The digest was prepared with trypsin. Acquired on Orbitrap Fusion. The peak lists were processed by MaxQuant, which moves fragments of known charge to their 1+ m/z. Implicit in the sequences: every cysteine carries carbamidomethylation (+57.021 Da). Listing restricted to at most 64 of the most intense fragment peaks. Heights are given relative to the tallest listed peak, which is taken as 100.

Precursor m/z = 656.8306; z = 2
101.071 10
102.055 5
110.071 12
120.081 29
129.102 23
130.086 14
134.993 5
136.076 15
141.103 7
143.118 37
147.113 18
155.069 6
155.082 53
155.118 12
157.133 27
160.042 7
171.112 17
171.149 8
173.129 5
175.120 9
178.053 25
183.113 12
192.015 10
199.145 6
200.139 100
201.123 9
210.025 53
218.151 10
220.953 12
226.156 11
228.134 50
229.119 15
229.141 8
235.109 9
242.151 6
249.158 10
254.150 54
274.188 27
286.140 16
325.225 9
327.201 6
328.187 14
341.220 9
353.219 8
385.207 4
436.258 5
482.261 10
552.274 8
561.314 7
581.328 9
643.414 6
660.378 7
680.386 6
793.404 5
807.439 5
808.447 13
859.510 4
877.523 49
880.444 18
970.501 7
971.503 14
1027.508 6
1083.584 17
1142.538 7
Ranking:
- GLDFSQIYDVR	99%
Elemental formula: C59H89N15O19
Calculated mass: 1311.6459 Da
Error: +0.6 ppm
Matched intensity: 20%
Cleavages seen: 6 of 10
Order taken from the database: G1-L2, S5-I7, Y8-D9
Peak assignments: 101.071 immonium Q | 120.081 immonium F | 136.076 immonium Y | 143.118 a2 | 171.112 b2 | 175.120 y1 | 274.188 y2 | 286.140 b3 | 552.274 y4 | 880.444 y7 | 1027.508 y8 | 1142.538 y9